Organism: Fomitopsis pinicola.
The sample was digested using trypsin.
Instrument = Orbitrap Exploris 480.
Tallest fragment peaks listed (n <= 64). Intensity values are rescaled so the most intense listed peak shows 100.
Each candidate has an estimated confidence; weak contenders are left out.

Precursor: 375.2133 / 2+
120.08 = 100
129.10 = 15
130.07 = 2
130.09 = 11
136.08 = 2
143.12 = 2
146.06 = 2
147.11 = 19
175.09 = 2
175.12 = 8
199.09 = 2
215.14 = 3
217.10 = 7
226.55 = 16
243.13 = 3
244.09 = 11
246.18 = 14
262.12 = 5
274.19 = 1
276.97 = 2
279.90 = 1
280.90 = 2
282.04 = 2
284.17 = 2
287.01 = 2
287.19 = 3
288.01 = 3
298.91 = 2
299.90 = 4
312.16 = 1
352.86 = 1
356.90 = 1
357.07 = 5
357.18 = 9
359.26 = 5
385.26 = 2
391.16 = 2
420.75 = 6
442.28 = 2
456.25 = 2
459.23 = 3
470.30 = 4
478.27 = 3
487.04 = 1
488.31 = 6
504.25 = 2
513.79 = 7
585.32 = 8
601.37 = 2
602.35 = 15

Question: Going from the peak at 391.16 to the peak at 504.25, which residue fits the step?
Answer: It works out to 113.09, which fits leucine or isoleucine (L/I) (residue mass 113.08).

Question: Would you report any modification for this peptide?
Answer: None to report.

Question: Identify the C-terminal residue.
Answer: It is lysine (K).

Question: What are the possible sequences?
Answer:
* FGGELVK: 0.95

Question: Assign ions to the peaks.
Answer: imm. F at 120.08, y1 at 147.11, y6 at 602.35, y1-H2O at 129.10, y2 at 246.18, y1-NH3 at 130.09, int GGE at 244.09, int GGEL at 357.18, y6-NH3 at 585.32, y4 at 488.31, y3 at 359.26, b3 at 262.12, y4-H2O at 470.30, int EL-CO at 215.14, int EL at 243.13, b4 at 391.16, b5 at 504.25

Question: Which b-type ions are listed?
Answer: b3, b4 and b5.

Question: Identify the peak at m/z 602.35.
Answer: The signal at m/z 602.35 corresponds to y6, namely the last 6 residues (GGELVK), charge 1+.

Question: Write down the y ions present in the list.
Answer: y1, y2, y3, y4 and y6.

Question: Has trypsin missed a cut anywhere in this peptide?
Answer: Count: 0.